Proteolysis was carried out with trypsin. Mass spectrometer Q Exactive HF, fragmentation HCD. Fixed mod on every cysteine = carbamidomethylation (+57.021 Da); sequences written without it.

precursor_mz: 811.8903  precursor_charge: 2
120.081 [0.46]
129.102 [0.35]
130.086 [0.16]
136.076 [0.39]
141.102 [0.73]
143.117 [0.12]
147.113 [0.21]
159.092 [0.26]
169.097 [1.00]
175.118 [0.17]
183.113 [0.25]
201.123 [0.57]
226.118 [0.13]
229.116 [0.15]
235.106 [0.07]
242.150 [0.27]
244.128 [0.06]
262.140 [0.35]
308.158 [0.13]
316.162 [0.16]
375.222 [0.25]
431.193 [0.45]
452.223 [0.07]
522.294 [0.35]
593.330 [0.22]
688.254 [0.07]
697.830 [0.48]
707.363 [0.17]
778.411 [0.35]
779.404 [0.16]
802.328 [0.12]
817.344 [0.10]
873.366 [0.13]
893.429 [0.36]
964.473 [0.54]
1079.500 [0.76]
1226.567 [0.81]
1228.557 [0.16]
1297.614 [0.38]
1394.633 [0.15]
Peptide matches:
- EVPAFDADANAFLDK	0.99
Error: +2.2 ppm | Backbone bonds with an ion: 13 of 14 | Order not shown by the fragments: E1-V2
Peak labels:
120.081 [0.46] (F immonium)
129.102 [0.35] (y1-H2O)
130.086 [0.16] (y1-NH3)
136.076 [0.39] (n/a)
141.102 [0.73] (internal PA-CO)
143.117 [0.12] (n/a)
147.113 [0.21] (y1)
159.092 [0.26] (n/a)
169.097 [1.00] (internal PA)
175.118 [0.17] (n/a)
183.113 [0.25] (n/a)
201.123 [0.57] (a2)
226.118 [0.13] (n/a)
229.116 [0.15] (b2)
235.106 [0.07] (n/a)
242.150 [0.27] (n/a)
244.128 [0.06] (y2-H2O)
262.140 [0.35] (y2)
308.158 [0.13] (b3-H2O)
316.162 [0.16] (n/a)
375.222 [0.25] (y3)
431.193 [0.45] (internal PAFD)
452.223 [0.07] (n/a)
522.294 [0.35] (y4)
593.330 [0.22] (y5)
688.254 [0.07] (n/a)
697.830 [0.48] (y13^2)
707.363 [0.17] (y6)
778.411 [0.35] (y7)
779.404 [0.16] (n/a)
802.328 [0.12] (n/a)
817.344 [0.10] (n/a)
873.366 [0.13] (n/a)
893.429 [0.36] (y8)
964.473 [0.54] (y9)
1079.500 [0.76] (y10)
1226.567 [0.81] (y11)
1228.557 [0.16] (n/a)
1297.614 [0.38] (y12)
1394.633 [0.15] (y13)